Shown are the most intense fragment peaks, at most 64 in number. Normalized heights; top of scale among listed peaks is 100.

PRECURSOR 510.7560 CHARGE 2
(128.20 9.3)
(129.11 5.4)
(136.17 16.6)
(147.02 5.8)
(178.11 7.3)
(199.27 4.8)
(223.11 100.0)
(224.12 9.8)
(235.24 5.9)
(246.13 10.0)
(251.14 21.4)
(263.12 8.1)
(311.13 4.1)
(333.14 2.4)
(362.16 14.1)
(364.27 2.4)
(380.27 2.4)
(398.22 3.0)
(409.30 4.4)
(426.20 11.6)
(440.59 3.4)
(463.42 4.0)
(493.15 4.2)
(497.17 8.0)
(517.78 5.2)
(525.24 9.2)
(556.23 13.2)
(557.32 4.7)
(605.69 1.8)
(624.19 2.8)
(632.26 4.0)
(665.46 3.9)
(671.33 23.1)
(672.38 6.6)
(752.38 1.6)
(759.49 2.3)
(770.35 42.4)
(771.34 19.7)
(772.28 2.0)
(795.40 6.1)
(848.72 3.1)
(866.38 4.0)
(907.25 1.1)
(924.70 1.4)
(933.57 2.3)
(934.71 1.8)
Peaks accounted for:
147.02  y1
246.13  y2
409.30  y3
556.23  y4
671.33  y5
770.35  y6
933.57  y7
251.14  b2
752.38  y6-H2O
333.14  b3-NH3
223.11  a2
136.17  imm Y
557.32  y4 isotope
672.38  y5 isotope
771.34  y6 isotope
Possible sequences:
1. SYVDFYVK (0.99)
Mods: none
Calculated monoisotopic mass: 1019.4964 Da
Precursor error: +1.0 ppm
Cleavages seen: 7 of 7
Precursor neutral mass: 1019.497 Da

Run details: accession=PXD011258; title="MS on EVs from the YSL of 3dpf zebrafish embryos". The sample material stems from Danio rerio. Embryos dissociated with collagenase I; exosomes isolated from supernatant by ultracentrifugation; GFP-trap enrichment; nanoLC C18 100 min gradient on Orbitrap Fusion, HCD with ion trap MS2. Experimental condition: material: extracellular vesicles. Cleaved with trypsin. Instrument: LTQ Orbitrap, HCD. Fragment tolerance: 0.5 m/z.